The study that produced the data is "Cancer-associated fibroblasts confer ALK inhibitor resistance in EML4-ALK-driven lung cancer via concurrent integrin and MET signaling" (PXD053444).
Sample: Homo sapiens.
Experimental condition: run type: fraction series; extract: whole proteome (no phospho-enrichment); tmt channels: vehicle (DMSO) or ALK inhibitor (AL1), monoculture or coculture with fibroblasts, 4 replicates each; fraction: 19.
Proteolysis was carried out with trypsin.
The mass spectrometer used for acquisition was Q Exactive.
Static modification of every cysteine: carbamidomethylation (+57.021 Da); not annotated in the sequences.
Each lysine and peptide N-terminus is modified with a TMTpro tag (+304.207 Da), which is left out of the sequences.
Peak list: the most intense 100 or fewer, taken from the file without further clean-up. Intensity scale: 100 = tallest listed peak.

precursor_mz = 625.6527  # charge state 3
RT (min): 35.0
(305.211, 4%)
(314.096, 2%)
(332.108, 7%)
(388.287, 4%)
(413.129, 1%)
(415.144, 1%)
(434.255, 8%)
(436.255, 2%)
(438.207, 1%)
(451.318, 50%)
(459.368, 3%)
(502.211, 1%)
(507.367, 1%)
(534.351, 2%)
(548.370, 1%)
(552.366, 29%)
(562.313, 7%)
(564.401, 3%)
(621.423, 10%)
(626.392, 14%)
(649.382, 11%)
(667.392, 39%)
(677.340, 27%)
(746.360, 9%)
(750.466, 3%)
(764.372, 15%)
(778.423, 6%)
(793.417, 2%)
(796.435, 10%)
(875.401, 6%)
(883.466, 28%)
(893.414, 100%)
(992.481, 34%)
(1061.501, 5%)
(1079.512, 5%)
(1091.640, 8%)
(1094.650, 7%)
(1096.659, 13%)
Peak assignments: {"305.211": "intact tag", "314.096": "internal DSE-H2O", "332.108": "internal DSE", "434.255": "b1", "451.318": "y1", "534.351": "y2-H2O", "552.366": "y2", "562.313": "b2", "649.382": "y3-H2O", "667.392": "y3", "677.340": "b3", "746.360": "b4-H2O", "764.372": "b4", "778.423": "y4-H2O", "796.435": "y4", "875.401": "b5-H2O", "883.466": "y5", "893.414": "b5", "992.481": "b6", "1061.501": "b7-H2O", "1079.512": "b7"}
Best hit: EQDSEVSEDTK
Assignment confidence: 99%
Lower-ranked matches: none
Elemental formula: C65[13C]14H129N15[15N]4O32 | Precursor mass error: -2.1 ppm | Intensity explained: 84% | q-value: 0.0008 | Protein's organism: Homo sapiens | Neutral mass: 1873.936 Da